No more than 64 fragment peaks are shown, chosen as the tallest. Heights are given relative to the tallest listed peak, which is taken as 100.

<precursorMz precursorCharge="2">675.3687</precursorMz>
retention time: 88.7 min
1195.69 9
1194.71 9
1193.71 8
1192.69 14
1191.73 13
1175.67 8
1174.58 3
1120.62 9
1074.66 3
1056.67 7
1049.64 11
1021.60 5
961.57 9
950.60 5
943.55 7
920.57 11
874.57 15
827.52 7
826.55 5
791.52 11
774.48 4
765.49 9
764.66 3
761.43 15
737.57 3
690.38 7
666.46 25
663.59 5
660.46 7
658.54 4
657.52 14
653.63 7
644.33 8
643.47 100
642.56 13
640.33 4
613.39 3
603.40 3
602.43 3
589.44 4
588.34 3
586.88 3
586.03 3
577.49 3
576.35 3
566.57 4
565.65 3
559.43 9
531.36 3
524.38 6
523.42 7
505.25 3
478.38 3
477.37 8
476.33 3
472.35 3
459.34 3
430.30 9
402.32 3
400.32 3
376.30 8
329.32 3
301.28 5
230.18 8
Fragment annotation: 476.33 y4 | 589.44 y5 +L | 660.46 y6 +A | 791.52 y7 +M | 920.57 y8 +E | 1049.64 y9 +E | 301.28 b1 +(+229.16)-A | 430.30 b2 +E | 559.43 b3 +E | 690.38 b4 +M | 761.43 b5 +A | 874.57 b6 +L | 961.57 b7 +S | 1074.66 b8 +L | 1175.67 b9 +T | 459.34 y4-NH3 | 642.56 y6-H2O | 643.47 y6-NH3 | 774.48 y7-NH3 | 943.55 b7-H2O | 1056.67 b8-H2O | 402.32 a2 | 531.36 a3 | 666.46 p-H2O++ | 644.33 y6-NH3 isotope
First choice: (+229.16)-AEEMALSLTR
Est. probability: 0.99
Mods: a TMT 6/10/11-plex tag on the N-terminus
Elemental formula: C54[13C]4H101N14[15N]O19S
Calculated monoisotopic mass: 1348.7223 Da
Explained intensity: 58%
Bond coverage: 9 of 9
Species: Homo sapiens

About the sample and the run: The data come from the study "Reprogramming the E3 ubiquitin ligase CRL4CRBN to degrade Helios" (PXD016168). The sample was sourced from Homo sapiens. Sample conditions: run type: fraction series; strain: Jurkat; material: cells; health: T-cell acute lymphoblastic leukemia cell line; time: 4 hours; tmt channels: vehicle (DMSO) x3, ALV1 1 µM, ALV2 1 µM; fraction: 16. Protein cleavage by trypsin. How were the spectra acquired? On Orbitrap Fusion Lumos, using CID. Fragment tolerance: 0.5 m/z.